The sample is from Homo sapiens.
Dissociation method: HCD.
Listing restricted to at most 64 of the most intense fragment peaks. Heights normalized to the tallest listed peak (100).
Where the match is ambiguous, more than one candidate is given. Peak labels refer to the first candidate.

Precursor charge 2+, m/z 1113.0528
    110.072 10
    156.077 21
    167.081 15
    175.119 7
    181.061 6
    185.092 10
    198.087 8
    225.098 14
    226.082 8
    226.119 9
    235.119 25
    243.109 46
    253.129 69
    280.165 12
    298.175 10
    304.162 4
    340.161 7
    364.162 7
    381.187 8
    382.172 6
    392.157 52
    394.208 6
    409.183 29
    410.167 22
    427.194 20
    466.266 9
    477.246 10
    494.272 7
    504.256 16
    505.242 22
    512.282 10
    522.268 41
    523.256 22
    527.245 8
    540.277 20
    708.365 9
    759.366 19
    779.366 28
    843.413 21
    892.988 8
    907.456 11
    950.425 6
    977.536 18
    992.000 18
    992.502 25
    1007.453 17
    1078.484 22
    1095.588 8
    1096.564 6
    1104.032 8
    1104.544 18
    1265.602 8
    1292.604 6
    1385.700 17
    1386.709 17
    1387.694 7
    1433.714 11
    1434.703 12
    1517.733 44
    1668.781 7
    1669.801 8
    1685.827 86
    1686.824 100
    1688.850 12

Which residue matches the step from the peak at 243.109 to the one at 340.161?
Gap of 97.052 observed, consistent with residue mass 97.053 for proline (P).

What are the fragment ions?
immonium H 110.07; y1 156.08; internal-PS-H2O 167.08; internal-PS 185.09; b2-H2O 225.10; b2-NH3 226.08; internal-PQ 226.12; y2-H2O 235.12; b2 243.11; y2 253.13; internal-PSL-H2O 280.17; internal-PSL 298.18; b3 340.16; y3-NH3 364.16; y3 381.19; internal-PAPQ 394.21; b4-H2O 409.18; b4-NH3 410.17; b4 427.19; internal-PSLPA 466.27; a5 512.28; b5-H2O 522.27; b5-NH3 523.26; internal-PETAQ 527.25; b5 540.28; b7 708.37; y15^2+ 759.37; y7 779.37; y17^2+ 843.41; y9 950.43; y20^2+ 992.00; y20^2+ iso1 992.50; y10 1007.45; y11 1078.48; prec-NH3^2+ 1104.54; y15 1517.73; y17-NH3 1668.78; y17 1685.83; y17 iso1 1686.82

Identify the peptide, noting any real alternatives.
QNPSLPAPQTLAGGNPETAQPH
Probability: 0.98
Lower-ranked matches: -

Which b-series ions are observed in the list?
b2, b3, b4, b5 and b7.

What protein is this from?
Rho GTPase-activating protein 17 (ARHGAP17, Q68EM7), residues 769 to 790.

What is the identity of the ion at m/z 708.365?
m/z 708.365, ion b7, the first 7 residues (QNPSLPA), charge 1+.

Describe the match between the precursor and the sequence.
Using the theoretical m/z of 1113.0509, one obtains an error of +1.7 ppm.